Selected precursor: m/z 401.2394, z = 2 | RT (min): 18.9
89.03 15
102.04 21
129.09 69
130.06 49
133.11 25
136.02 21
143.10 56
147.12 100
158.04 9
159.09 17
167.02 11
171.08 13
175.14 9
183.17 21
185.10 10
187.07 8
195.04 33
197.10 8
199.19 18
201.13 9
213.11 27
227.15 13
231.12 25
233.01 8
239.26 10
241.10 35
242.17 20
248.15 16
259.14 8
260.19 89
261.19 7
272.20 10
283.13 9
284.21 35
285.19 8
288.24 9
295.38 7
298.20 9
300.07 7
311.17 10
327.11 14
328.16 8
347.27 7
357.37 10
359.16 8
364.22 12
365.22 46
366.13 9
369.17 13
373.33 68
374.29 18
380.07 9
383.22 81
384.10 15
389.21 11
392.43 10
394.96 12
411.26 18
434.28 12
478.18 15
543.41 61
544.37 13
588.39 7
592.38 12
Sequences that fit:
* EEGIILK: 75%
* EEGILIK: 5%
* EEGILLK: 5%
Neutral mass: 800.464 Da
Marked peaks for the leading candidate:
102.04 → a1
129.09 → y1-H2O
147.12 → y1
231.12 → a2
241.10 → b2-H2O
259.14 → b2
260.19 → y2
288.24 → a3
298.20 → b3-H2O
373.33 → y3
374.29 → y3 M+1
392.43 → precursor-H2O^2
411.26 → b4-H2O
543.41 → y5
544.37 → y5 M+1

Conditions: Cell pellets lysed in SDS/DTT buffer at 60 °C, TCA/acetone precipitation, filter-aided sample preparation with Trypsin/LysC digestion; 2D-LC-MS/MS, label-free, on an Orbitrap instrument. Conditions of this sample: organism: Ruminiclostridium cellulolyticum + Desulfovibrio vulgaris + Methanospirillum hungatei + Methanosaeta concilii; strain: H10 + Hildenborough + JF-1 + GP6; material: cells (quad-culture cell pellet); medium: modified VM medium with 10 g/L cellulose. Proteins were cut into peptides with trypsin. Instrument used: LTQ Orbitrap Elite. Fragmentation used: HCD. Fragment tolerance: 0.5 m/z.